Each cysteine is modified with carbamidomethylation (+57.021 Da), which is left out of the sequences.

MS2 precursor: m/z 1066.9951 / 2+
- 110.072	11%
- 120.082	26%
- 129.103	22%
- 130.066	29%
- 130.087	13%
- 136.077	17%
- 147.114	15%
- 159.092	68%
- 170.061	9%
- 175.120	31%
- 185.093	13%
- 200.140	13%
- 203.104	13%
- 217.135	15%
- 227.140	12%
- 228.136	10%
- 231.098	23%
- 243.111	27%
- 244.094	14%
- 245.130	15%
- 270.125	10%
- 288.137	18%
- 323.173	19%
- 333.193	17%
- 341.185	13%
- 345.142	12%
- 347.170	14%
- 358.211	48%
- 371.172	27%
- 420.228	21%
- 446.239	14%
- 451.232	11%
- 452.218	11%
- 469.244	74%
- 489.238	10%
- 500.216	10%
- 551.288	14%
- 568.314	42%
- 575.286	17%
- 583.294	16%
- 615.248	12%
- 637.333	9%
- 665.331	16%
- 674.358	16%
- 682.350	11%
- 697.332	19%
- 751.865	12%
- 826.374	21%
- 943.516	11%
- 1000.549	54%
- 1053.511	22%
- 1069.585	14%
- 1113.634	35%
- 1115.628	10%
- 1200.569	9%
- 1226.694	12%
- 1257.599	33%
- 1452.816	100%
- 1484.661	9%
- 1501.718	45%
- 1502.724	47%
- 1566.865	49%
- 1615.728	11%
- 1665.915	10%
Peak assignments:
147.114  y1 +K
333.193  y2 +W
420.228  y3 +S
583.294  y4 +Y
697.332  y5 +N
826.374  y6 +E
1053.511  y8 +NI
1200.569  y9 +F
1257.599  y10 +G
1501.718  y12 +PF
1615.728  y13 +N
288.137  b2 +WT
129.103  y1-H2O
130.087  y1-NH3
1484.661  y12-NH3
270.125  b2-H2O
371.172  b3-H2O
500.216  b4-H2O
615.248  b5-NH3
345.142  int. TEN
120.082  immonium F
136.077  immonium Y
159.092  immonium W
1502.724  y12 13C
Call: WTTENPFGFNIENYSWK (confidence 99%)
PTMs: none | Chemical formula: C101H133N23O29 | Calculated monoisotopic mass: 2131.9640 Da | Bond coverage: 12 of 16 | Organism: Candida albicans | Measured neutral mass: 2131.976 Da

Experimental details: The biological source of the sample is Candida albicans. The sample: material: isolated mitochondria; extract: FASP trypsin digest. Digestion protease: trypsin. Instrument used: LTQ Orbitrap Elite. Fragmentation used: HCD.